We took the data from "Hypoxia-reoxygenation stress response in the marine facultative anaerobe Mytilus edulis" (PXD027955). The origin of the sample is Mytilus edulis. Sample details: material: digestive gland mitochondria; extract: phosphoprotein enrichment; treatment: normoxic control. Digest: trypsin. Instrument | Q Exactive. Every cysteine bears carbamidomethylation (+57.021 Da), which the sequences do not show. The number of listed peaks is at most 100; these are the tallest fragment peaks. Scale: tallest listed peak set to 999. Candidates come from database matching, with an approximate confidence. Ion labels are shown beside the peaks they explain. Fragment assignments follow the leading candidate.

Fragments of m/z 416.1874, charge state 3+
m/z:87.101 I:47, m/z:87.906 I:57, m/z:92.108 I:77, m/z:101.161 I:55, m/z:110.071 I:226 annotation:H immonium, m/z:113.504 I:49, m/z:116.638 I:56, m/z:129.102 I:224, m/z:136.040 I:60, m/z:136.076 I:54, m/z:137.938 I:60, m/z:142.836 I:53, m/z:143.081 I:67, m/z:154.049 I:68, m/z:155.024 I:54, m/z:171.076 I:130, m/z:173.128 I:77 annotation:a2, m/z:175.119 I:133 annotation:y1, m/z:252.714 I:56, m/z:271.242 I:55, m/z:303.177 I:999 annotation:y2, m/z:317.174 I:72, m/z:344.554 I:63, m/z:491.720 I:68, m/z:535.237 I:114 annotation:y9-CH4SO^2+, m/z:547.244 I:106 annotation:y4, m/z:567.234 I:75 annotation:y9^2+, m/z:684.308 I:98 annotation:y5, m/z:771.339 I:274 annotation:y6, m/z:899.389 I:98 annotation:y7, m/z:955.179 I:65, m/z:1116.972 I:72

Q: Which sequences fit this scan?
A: ISM[Oxidation]QSHEDQR
Assignment confidence: 99%
Alternatives: -

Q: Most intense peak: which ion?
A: Peak m/z 303.177 -> y2: the last 2 residues (QR), charge 1+.

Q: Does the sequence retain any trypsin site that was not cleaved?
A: No site was missed.

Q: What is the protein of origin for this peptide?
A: Uncharacterized protein (MEDL_67275, A0A8S3VLE6), residues 442 to 451.